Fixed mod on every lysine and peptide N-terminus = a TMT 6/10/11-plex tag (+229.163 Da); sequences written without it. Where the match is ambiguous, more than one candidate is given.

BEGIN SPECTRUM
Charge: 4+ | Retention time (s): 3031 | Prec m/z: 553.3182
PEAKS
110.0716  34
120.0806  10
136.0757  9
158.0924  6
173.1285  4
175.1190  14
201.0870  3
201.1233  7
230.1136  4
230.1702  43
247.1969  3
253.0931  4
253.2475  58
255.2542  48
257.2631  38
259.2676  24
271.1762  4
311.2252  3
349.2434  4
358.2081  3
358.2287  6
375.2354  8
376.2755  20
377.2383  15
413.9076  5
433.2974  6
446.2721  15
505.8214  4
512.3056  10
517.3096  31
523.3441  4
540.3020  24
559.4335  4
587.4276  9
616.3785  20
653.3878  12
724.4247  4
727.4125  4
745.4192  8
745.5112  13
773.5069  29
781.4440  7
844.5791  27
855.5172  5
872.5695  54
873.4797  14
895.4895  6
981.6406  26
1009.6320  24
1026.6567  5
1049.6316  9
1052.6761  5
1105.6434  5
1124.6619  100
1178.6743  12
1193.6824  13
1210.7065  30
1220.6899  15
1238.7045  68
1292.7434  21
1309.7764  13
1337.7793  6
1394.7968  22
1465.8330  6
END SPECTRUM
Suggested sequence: KWVHDNVGAEVAASLR (0.99)
PTMs: only the fixed ones; Precursor mass error: +2.9 ppm; Matched intensity: 63%; Cleavages seen: 14 of 15; Protein's organism: Pisum sativum; Order taken from the database: S14-L15
Peak identities: 175.1190 = y1; 375.2354 = y3; 446.2721 = y4; 517.3096 = y5; 616.3785 = y6; 745.4192 = y7; 873.4797 = y9; 587.4276 = b1; 773.5069 = b2; 872.5695 = b3; 1009.6320 = b4; 1124.6619 = b5; 1238.7045 = b6; 1337.7793 = b7; 1394.7968 = b8; 1465.8330 = b9; 158.0924 = y1-NH3; 271.1762 = y2-NH3; 358.2081 = y3-NH3; 727.4125 = y7-H2O; 1220.6899 = b6-H2O; 559.4335 = a1; 745.5112 = a2; 844.5791 = a3; 981.6406 = a4; 1210.7065 = a6; 1309.7764 = a7; 173.1285 = internal SL-CO; 201.0870 = internal AE; 201.1233 = internal SL; 230.1136 = internal AAS; 253.0931 = internal HD; 110.0716 = immonium H; 230.1702 = cleaved tag

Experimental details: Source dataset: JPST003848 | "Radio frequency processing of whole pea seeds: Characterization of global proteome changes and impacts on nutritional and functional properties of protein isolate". In terms of species, the sample is from Lathyrus oleraceus subsp. oleraceus. Recorded for this sample: material: seed protein isolate. Peptides were produced with trypsin as the protease. Acquisition instrument: Q Exactive.